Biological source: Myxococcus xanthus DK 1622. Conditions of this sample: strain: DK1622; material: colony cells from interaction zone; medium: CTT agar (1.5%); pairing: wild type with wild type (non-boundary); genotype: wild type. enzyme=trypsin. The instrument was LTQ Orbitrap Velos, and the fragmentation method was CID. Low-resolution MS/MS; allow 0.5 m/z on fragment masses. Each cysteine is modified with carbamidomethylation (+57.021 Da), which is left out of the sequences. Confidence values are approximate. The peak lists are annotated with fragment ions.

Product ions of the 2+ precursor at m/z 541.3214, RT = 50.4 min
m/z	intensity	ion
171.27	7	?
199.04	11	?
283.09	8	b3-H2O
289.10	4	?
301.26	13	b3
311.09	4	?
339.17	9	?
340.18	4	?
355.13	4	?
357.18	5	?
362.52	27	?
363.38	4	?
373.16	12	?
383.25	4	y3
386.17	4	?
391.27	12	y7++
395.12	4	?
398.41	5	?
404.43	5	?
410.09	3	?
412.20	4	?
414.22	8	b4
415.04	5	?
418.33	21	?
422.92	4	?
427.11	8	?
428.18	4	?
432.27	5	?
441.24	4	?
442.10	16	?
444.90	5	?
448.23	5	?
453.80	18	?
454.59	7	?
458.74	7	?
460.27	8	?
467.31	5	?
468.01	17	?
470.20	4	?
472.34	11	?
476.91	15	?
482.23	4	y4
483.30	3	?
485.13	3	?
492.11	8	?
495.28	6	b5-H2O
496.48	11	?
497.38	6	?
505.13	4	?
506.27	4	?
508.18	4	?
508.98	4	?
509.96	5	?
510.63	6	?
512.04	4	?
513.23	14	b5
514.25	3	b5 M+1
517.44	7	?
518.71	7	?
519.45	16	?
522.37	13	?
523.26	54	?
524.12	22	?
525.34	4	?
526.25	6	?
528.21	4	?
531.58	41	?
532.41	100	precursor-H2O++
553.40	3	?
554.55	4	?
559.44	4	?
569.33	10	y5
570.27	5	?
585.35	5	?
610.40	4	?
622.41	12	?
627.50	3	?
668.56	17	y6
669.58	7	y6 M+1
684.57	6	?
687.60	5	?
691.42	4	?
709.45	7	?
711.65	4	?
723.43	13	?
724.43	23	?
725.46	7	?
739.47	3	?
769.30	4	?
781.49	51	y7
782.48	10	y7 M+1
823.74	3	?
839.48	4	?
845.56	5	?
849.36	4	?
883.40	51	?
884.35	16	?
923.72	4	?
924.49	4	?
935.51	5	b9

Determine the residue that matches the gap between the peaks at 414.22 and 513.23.
It works out to 99.01, which fits valine (V) (residue mass 99.07).

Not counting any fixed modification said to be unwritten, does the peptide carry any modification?
No reportable modification.

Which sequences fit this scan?
VSNLVSVHVK
Chance of being right: 99%
Other possibilities: none

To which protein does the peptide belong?
28 kDa outer membrane protein (MXAN_7203, Q1CWA7), residues 126 to 135.